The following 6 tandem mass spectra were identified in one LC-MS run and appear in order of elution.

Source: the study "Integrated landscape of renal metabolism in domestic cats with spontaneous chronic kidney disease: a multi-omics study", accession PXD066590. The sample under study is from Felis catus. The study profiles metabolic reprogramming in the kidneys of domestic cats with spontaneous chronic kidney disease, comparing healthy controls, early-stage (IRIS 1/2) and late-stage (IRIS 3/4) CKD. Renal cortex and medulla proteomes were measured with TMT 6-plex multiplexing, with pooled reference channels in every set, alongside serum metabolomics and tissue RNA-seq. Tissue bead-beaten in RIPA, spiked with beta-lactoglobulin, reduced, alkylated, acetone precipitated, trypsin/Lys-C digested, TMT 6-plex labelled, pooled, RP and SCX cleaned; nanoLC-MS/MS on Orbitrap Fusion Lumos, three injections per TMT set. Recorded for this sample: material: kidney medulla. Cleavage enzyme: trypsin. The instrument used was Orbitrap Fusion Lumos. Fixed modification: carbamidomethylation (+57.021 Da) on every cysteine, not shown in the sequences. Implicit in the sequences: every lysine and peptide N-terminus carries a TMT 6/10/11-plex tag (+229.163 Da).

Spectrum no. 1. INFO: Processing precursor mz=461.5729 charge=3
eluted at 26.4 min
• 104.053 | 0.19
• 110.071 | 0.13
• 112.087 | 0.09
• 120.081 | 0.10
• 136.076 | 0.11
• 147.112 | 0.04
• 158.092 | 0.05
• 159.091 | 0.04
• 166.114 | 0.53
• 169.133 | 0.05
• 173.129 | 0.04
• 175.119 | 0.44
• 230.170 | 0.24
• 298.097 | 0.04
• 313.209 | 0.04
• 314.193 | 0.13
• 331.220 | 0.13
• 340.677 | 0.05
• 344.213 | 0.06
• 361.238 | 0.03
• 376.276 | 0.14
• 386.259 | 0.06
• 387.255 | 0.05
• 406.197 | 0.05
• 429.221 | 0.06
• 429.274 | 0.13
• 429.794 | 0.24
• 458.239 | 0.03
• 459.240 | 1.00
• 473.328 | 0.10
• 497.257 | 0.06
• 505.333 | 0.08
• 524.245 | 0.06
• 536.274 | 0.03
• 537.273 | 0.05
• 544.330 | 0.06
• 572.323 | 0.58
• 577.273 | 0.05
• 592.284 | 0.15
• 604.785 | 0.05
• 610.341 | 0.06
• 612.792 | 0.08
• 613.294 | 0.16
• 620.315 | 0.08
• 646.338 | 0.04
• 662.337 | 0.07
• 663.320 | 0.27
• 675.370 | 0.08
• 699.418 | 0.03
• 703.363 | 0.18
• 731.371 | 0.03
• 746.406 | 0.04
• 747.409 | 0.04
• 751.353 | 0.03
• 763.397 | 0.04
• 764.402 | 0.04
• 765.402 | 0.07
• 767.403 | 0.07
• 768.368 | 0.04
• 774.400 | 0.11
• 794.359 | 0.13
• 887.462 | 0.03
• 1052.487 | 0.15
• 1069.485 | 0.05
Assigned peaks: 175.119 -> y1 +R, 331.220 -> y2 +R, 166.114 -> y2(2+), 340.677 -> y5(2+) +AYD, 406.197 -> y6(2+) +M, 344.213 -> b2 +GG, 459.240 -> b3 +D, 572.323 -> b4 +L, 703.363 -> b5 +M, 774.400 -> b6 +A, 1052.487 -> b8 +YD, 158.092 -> y1-17, 313.209 -> y2-18, 314.193 -> y2-17, 429.221 -> y3-17, 592.284 -> y4-17, 662.337 -> y5-18, 663.320 -> y5-17, 794.359 -> y6-17, 544.330 -> a4, 675.370 -> a5, 746.406 -> a6, 104.053 -> M immonium, 112.087 -> R-17 immonium, 136.076 -> Y immonium, 230.170 -> cleaved tag
Rank 1: GGDLMAYDRR
How sure: 99%
From protein: Heterogeneous nuclear ribonucleoprotein K (HNRNPK, A0ABI7WK84) | Residues the ladder does not order: G1-G2, Y7-D8

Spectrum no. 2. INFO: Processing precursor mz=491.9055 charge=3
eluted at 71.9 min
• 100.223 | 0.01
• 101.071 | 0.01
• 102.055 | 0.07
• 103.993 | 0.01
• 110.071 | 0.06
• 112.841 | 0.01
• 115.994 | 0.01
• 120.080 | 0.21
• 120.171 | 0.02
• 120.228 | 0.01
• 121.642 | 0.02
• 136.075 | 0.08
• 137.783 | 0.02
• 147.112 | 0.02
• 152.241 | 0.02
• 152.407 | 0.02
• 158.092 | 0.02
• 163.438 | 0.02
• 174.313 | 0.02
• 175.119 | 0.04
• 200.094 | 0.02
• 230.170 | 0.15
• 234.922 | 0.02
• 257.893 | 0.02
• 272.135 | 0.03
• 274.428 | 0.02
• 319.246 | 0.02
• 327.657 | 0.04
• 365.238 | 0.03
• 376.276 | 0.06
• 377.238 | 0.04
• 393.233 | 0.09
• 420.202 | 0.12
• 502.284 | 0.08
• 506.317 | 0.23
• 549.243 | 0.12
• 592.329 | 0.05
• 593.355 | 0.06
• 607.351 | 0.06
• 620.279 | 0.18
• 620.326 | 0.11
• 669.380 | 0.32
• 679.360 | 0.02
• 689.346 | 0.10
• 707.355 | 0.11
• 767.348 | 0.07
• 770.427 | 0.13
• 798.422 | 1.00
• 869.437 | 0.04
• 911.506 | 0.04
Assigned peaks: 175.119 -> y1 +R, 420.202 -> y3 +MN, 549.243 -> y4 +E, 620.279 -> y5 +A, 767.348 -> y6 +F, 377.238 -> b1 +F, 620.326 -> b3 +NE, 707.355 -> b4 +S, 158.092 -> y1-17, 272.135 -> y2-17, 689.346 -> b4-18, 592.329 -> a3, 679.360 -> a4, 102.055 -> E immonium, 120.080 -> F immonium, 230.170 -> cleaved tag
Rank 1: FNESFAEMNR
How sure: 99%
From protein: Cytochrome c oxidase subunit 4 (COX4I1, A0ABI7WGZ5) | Residues the ladder does not order: N2-E3, M8-N9

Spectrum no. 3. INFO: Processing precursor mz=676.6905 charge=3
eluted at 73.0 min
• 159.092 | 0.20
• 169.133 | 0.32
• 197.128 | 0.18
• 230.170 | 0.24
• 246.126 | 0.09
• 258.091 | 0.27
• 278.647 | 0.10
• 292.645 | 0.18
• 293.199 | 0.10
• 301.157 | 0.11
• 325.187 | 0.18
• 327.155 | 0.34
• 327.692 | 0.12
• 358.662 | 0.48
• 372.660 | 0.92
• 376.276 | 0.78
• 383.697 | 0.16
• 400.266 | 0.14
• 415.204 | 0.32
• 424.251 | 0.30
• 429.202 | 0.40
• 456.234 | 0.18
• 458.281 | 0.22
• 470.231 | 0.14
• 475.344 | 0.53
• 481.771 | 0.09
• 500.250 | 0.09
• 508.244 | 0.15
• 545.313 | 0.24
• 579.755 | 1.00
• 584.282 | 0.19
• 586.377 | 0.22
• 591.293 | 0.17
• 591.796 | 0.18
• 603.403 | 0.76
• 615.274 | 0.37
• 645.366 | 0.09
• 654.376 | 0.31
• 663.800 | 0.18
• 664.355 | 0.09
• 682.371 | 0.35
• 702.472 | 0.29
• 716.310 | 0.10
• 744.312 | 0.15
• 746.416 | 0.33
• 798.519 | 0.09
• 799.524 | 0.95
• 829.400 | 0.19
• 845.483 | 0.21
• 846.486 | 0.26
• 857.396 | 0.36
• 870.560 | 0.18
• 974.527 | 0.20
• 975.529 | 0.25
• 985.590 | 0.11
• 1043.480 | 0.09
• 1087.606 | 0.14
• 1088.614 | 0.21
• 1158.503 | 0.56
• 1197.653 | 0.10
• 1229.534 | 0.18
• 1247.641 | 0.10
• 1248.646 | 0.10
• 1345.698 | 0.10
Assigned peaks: 376.276 -> y1 +K, 475.344 -> y2 +V, 603.403 -> y3 +Q, 702.472 -> y4 +V, 799.524 -> y5 +P, 400.266 -> y5(2+), 870.560 -> y6 +A, 985.590 -> y7 +D, 424.251 -> b2 +GH, 584.282 -> b3 +C, 292.645 -> b3(2+), 744.312 -> b4 +C, 372.660 -> b4(2+), 857.396 -> b5 +L, 429.202 -> b5(2+), 1043.480 -> b6 +W, 1158.503 -> b7 +D, 579.755 -> b7(2+), 1229.534 -> b8 +A, 615.274 -> b8(2+), 663.800 -> b9(2+) +P, 586.377 -> y3-17, 829.400 -> a5, 169.133 -> internal-PV-28, 197.128 -> internal-PV, 325.187 -> internal-PVQ, 159.092 -> W immonium, 230.170 -> cleaved tag
Rank 1: GHCCLWDAPVQVK
How sure: 99%
From protein: Uromodulin (UMOD, A0ABI7Z939) | Residues the ladder does not order: G1-H2
Probably mixed in: LDSHPCLEVTAASLQR (3+, m/z 676.02): 458.281 -> b2, 545.313 -> b3, 645.366 -> y6, 682.371 -> b4, 746.416 -> y7, 845.483 -> y8, 974.527 -> y9, 1087.606 -> y10, 1247.641 -> y11

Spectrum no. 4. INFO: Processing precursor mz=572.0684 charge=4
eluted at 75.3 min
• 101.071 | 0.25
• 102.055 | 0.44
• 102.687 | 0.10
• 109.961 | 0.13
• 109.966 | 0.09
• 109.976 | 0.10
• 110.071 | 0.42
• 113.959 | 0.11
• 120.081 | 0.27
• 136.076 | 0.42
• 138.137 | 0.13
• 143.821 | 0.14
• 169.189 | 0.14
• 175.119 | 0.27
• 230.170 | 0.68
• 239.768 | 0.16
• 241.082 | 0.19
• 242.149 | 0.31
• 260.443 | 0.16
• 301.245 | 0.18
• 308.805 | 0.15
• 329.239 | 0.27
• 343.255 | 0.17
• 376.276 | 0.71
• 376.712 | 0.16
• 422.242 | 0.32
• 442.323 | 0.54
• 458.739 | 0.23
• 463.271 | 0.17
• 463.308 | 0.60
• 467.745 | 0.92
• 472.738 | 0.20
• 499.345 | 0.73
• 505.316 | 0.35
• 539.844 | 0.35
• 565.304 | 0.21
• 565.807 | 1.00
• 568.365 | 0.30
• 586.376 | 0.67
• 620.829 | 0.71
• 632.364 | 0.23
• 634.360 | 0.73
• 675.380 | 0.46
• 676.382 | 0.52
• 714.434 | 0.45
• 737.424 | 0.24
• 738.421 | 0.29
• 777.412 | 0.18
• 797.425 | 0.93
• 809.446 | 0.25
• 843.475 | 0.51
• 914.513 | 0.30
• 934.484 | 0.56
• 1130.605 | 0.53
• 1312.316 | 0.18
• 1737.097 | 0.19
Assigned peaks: 376.276 -> y1 +K, 505.316 -> y2 +E, 634.360 -> y3 +E, 797.425 -> y4 +Y, 934.484 -> y5 +H, 467.745 -> y5(2+), 1130.605 -> y7 +PV, 565.807 -> y7(2+), 329.239 -> b1 +V, 442.323 -> b2 +L, 499.345 -> b3 +G, 586.376 -> b4 +S, 714.434 -> b5 +Q, 843.475 -> b6 +E, 914.513 -> b7 +A, 458.739 -> y5-18(2+), 620.829 -> y8-18(2+), 777.412 -> y11-18(2+), 568.365 -> b4-18, 301.245 -> a1, 242.149 -> internal-LQ, 101.071 -> Q immonium, 102.055 -> E immonium, 110.071 -> H immonium, 136.076 -> Y immonium, 230.170 -> cleaved tag
Rank 1: VLGSQEALQPVHYEEK
How sure: 99%
From protein: Amine oxidase (MAOB, A0ABI7VS46) | Residues the ladder does not order: L8-Q9, P10-V11

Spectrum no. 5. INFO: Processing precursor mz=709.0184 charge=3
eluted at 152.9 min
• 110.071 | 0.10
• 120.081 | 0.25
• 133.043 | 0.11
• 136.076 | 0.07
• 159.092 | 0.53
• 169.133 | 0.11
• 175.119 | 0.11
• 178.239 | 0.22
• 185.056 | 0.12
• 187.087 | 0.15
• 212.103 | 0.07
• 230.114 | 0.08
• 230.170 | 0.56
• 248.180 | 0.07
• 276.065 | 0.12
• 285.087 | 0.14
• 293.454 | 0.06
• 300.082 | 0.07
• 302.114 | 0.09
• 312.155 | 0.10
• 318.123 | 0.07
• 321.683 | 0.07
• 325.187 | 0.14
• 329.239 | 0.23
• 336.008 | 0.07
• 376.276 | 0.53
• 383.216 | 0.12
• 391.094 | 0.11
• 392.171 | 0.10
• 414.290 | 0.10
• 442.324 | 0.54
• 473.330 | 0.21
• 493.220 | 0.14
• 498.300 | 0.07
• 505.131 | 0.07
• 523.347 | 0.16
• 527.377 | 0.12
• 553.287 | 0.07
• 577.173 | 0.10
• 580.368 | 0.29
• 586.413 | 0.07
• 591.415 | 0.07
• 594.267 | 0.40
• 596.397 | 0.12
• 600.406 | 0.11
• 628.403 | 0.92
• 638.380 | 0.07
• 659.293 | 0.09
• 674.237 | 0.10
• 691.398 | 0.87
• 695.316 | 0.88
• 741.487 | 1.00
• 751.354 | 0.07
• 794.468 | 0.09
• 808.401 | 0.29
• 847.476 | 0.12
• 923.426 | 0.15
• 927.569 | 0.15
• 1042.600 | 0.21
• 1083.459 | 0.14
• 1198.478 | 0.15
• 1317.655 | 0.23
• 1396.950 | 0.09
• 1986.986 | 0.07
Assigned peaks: 175.119 -> y1 +R, 392.171 -> y3 +GC, 493.220 -> y4 +T, 594.267 -> y5 +T, 695.316 -> y6 +T, 808.401 -> y7 +I, 923.426 -> y8 +D, 1083.459 -> y9 +C, 1198.478 -> y10 +D, 329.239 -> b1 +V, 442.324 -> b2 +L, 628.403 -> b3 +W, 741.487 -> b4 +L, 927.569 -> b5 +W, 1042.600 -> b6 +D, 1317.655 -> b8 +CD, 318.123 -> y2-17, 600.406 -> a3, 276.065 -> internal-DC, 302.114 -> internal-WD, 391.094 -> internal-DCD, 577.173 -> internal-WDCD, 133.043 -> C(cam) immonium, 159.092 -> W immonium, 230.170 -> cleaved tag
Rank 1: VLWLWDCDITTTGCR
How sure: 99%
From protein: Ribonuclease inhibitor (RNH1, A0ABI7W5Q9) | Residues the ladder does not order: G13-C14

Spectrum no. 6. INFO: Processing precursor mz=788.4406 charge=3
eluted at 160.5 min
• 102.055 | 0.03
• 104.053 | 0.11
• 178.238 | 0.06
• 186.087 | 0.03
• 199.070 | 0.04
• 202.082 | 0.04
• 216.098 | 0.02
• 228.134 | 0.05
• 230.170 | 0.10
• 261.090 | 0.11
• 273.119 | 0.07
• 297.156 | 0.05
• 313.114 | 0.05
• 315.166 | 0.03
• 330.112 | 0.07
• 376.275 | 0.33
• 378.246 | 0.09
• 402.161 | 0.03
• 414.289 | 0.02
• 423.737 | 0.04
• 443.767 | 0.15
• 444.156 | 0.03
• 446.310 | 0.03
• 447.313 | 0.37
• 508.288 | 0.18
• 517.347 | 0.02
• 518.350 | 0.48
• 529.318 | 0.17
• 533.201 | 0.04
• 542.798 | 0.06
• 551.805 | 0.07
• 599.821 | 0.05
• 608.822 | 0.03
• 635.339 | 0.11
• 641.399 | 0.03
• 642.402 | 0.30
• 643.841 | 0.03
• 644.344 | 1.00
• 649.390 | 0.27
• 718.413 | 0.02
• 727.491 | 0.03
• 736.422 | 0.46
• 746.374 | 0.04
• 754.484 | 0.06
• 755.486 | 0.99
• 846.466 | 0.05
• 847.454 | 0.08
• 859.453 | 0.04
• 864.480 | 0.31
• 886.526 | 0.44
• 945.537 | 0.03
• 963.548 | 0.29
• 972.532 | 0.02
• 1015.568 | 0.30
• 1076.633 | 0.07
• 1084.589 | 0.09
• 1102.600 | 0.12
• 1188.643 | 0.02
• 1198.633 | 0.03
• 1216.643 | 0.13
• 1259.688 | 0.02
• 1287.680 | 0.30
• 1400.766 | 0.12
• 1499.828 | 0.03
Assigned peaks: 376.275 -> y1 +K, 447.313 -> y2 +A, 518.350 -> y3 +A, 649.390 -> y4 +M, 736.422 -> y5 +S, 864.480 -> y6 +Q, 963.548 -> y7 +V, 1076.633 -> y8 +I, 414.289 -> b2 +AL, 529.318 -> b3 +D, 642.402 -> b4 +L, 755.486 -> b5 +L, 886.526 -> b6 +M, 1015.568 -> b7 +E, 1102.600 -> b8 +S, 1216.643 -> b9 +N, 1287.680 -> b10 +A, 1400.766 -> b11 +I, 1499.828 -> b12 +V, 718.413 -> y5-18, 846.466 -> y6-18, 847.454 -> y6-17, 423.737 -> y6-18(2+), 945.537 -> y7-18, 1084.589 -> b8-18, 1198.633 -> b9-18, 727.491 -> a5, 1188.643 -> a9, 1259.688 -> a10, 186.087 -> internal-NA, 202.082 -> internal-SN, 216.098 -> internal-QS, 228.134 -> internal-VQ, 261.090 -> internal-ME, 273.119 -> internal-SNA, 297.156 -> internal-VQS-18, 315.166 -> internal-VQS, 402.161 -> internal-ESNA, 102.055 -> E immonium, 104.053 -> M immonium, 230.170 -> cleaved tag
Rank 1: ALDLLMESNAIVQSMAAK
How sure: 99%
From protein: Aminotransferase class I/classII large domain-containing protein (GCAT, A0ABI8A3Y7) | Residues the ladder does not order: A1-L2